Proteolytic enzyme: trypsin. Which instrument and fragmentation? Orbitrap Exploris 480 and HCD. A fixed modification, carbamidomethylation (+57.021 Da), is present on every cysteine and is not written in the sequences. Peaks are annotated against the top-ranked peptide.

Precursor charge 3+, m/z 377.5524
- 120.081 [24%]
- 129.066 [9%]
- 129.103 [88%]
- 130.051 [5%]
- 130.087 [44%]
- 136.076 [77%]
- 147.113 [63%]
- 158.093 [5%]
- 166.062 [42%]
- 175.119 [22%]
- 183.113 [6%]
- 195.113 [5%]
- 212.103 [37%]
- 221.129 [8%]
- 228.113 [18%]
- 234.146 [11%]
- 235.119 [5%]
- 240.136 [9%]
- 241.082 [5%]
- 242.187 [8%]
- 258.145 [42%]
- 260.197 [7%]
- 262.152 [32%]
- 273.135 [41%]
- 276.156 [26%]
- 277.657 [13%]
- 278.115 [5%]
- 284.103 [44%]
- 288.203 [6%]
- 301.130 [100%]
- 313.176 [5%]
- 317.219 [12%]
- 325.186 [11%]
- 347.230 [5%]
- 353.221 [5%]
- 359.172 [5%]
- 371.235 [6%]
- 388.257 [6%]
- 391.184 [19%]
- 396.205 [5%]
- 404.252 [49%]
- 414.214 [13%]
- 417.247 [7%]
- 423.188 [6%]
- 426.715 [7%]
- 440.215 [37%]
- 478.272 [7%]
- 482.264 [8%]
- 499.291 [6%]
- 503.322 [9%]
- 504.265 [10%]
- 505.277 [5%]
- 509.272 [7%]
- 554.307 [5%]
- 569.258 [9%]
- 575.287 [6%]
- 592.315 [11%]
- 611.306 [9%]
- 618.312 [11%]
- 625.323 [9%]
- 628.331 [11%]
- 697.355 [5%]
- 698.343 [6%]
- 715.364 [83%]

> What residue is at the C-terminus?
Lysine [K].

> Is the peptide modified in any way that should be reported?
Nope.

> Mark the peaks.
y1 +K 147.113
y2 +L 260.197
y3 +G 317.219
y4 +S 404.252
y5 +V 503.322
b2 +KL 242.187
b4 +EQ 499.291
b5 +E 628.331
y1-18 129.103
y1-17 130.087
b3-18 353.221
b4-17 482.264
b5-17 611.306

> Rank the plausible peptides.
KLEQEVSGLK, 99%